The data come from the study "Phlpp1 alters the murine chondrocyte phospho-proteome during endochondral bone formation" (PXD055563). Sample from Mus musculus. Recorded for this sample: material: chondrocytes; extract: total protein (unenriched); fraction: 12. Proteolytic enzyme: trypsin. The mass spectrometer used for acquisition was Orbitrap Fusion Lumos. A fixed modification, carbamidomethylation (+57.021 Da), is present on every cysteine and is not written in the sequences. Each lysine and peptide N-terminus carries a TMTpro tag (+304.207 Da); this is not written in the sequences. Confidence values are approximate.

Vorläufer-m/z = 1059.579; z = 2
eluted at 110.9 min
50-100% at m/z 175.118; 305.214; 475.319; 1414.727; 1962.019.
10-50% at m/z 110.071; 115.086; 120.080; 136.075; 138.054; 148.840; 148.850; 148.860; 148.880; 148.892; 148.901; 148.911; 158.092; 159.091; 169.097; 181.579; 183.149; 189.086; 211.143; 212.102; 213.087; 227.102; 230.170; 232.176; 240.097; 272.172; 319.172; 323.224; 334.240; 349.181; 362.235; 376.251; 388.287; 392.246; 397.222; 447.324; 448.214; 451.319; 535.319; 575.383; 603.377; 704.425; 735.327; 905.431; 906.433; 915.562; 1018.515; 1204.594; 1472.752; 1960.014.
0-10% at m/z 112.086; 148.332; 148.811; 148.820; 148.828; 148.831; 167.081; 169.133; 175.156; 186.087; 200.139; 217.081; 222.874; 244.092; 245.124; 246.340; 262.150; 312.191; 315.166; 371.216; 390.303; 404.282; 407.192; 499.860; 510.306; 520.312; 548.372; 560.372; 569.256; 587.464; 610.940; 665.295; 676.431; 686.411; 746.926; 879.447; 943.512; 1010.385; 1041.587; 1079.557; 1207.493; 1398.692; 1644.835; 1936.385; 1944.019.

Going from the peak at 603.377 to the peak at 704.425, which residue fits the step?
The match is threonine (T): gap 101.048, residue mass 101.048.

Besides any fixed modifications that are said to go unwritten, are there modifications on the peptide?
Nope.

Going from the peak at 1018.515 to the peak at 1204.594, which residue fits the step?
They sit 186.079 apart, and that matches tryptophan (W) (residue mass 186.079).

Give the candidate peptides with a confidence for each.
GLQTPLWIGLASEEGSR
ID confidence: high, 99%
Alternatives: nothing close

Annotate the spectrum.
- 112.086: immonium R-NH3
- 158.092: y1-NH3
- 159.091: immonium W
- 175.118: y1
- 245.124: y2-NH3
- 262.150: y2
- 305.214: intact tag
- 312.191: int TPL
- 319.172: y3
- 334.240: a1
- 362.235: b1
- 397.222: int PLW
- 447.324: a2
- 448.214: y4
- 475.319: b2
- 510.306: int PLWI
- 575.383: a3
- 603.377: b3
- 676.431: a4
- 686.411: b4-H2O
- 704.425: b4
- 735.327: y7
- 905.431: y9
- 906.433: y9 isotope
- 1018.515: y10
- 1204.594: y11
- 1414.727: y13

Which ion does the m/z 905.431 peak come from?
m/z 905.431 is assigned as y9, that is, the last 9 residues (GLASEEGSR), charge 1+.

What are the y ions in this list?
y1, y2, y3, y4, y7, y9, y10, y11 and y13.